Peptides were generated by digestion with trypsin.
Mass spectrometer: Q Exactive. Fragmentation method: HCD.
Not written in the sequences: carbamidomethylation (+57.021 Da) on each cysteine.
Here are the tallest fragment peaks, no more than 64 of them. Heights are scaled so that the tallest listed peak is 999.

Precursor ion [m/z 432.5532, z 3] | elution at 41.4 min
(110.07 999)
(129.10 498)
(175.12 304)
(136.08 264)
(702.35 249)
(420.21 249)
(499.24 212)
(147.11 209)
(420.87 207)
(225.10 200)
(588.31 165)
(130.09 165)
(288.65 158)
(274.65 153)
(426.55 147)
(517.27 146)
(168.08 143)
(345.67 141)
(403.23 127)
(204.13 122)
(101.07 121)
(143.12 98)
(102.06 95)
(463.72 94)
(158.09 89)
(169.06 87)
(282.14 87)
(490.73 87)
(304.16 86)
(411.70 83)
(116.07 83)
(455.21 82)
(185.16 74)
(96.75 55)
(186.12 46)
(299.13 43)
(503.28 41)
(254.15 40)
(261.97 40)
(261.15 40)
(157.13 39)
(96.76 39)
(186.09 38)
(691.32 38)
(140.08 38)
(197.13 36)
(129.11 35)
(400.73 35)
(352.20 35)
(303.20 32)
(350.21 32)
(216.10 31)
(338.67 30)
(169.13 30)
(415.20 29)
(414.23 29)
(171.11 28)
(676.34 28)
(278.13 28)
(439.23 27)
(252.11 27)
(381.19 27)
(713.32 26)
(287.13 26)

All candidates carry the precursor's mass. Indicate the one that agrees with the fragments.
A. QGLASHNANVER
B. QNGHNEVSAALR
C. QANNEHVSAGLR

Candidate A, QGLASHNANVER. Ion matches (b and y): 10 for A, 1 for B and 1 for C.

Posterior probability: 0.99
Fragment matches: 101.07 = a1, 102.06 = imm(E), 110.07 = imm(H), 143.12 = int(GL-CO), 158.09 = a2, 168.08 = b2-H2O, 169.06 = b2-NH3, 171.11 = int(GL), 175.12 = y1, 186.09 = b2, 225.10 = int(SH), 252.11 = int(HN), 282.14 = b3-NH3, 287.13 = y2-NH3, 288.65 = b6-H2O++, 304.16 = y2, 345.67 = b7-H2O++, 352.20 = b4-H2O, 381.19 = b8-H2O++, 403.23 = y3, 411.70 = y7-NH3++, 420.21 = y7++, 426.55 = prec-H2O+++, 439.23 = b5-H2O, 455.21 = y8-NH3++, 463.72 = y8++, 490.73 = y9-NH3++, 499.24 = y9++, 517.27 = y4, 588.31 = y5, 691.32 = b7-NH3, 702.35 = y6